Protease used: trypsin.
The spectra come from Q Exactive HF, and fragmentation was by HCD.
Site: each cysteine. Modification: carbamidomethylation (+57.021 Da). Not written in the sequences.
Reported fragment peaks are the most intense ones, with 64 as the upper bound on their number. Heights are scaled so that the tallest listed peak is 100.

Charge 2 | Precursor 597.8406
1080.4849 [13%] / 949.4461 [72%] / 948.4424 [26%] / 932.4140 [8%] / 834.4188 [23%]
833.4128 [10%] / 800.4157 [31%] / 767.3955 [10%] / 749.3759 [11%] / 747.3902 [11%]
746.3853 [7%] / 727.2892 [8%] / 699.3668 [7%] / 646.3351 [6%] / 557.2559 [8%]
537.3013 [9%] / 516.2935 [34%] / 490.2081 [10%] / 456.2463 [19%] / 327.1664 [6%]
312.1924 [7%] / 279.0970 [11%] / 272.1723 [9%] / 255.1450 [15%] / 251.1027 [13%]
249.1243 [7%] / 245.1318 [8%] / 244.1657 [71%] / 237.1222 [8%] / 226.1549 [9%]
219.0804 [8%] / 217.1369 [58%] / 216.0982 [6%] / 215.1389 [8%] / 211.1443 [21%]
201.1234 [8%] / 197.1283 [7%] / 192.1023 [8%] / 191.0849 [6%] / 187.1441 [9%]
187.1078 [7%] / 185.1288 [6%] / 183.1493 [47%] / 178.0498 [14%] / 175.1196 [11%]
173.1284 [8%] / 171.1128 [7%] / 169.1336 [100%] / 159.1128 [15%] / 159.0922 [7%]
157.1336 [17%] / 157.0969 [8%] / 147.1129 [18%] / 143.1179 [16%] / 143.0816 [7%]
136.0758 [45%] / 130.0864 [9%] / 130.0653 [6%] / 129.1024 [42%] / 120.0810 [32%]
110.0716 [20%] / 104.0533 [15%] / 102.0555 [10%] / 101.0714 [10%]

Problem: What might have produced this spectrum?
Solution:
* ALPITGSVPDPK, near certain

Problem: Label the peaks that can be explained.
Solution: y1-H2O = 129.1024; y1-NH3 = 130.0864; y1 = 147.1129; a2 = 157.1336; b2 = 185.1288; y2-H2O = 226.1549; y2 = 244.1657; y4 = 456.2463; y5-H2O = 537.3013; y7 = 699.3668; y8 = 800.4157

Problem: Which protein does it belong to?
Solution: 3-isopropylmalate dehydratase (LEU1, P07264), residues 310 to 321.

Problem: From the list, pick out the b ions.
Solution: b2.